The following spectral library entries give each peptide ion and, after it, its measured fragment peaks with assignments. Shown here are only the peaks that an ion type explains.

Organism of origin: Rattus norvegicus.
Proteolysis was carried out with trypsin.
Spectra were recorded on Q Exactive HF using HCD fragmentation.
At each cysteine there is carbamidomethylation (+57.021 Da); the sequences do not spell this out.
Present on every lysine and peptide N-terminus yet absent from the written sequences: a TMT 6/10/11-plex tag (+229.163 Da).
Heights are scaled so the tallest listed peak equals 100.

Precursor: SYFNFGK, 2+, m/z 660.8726
[120.081] 14 (immonium F)
[136.076] 15 (immonium Y)
[230.171] 100 (intact tag)
[289.208] 12 (a_1+)
[317.203] 30 (b_1+)
[376.276] 49 (y_1+)
[433.299] 27 (y_2+)
[452.273] 10 (a_2+)
[480.267] 23 (b_2+)
[580.367] 16 (y_3+)
[599.338] 7 (a_3+)
[627.333] 15 (b_3+)
[651.868] 12 (precursor-H2O++)
[652.360] 23 (precursor-NH3++)
[677.380] 5 (y_4-NH3+)
[694.411] 19 (y_4+)
[741.379] 19 (b_4+)
[841.482] 21 (y_5+)
[860.451] 8 (a_5+)
[888.449] 10 (b_5+)
[945.462] 5 (b_6+)
[1004.543] 14 (y_6+)
Probability correct: 0.99

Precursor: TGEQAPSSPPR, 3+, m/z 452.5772
[101.072] 35 (immonium Q)
[102.055] 9 (immonium E)
[112.087] 18 (immonium R-NH3)
[157.109] 8 (y_1-H2O+)
[158.093] 8 (y_1-NH3+)
[175.119] 72 (y_1+)
[230.171] 44 (intact tag)
[320.674] 30 (y_6++)
[352.199] 15 (y_3-NH3+)
[369.226] 21 (y_3+)
[388.241] 19 (b_2+)
[456.258] 27 (y_4+)
[517.283] 69 (b_3+)
[543.289] 52 (y_5+)
[617.351] 19 (a_4+)
[622.335] 11 (y_6-H2O+)
[640.343] 100 (y_6+)
[645.342] 85 (b_4+)
[688.384] 16 (a_5+)
[711.382] 11 (y_7+)
[716.382] 34 (b_5+)
Probability correct: 0.99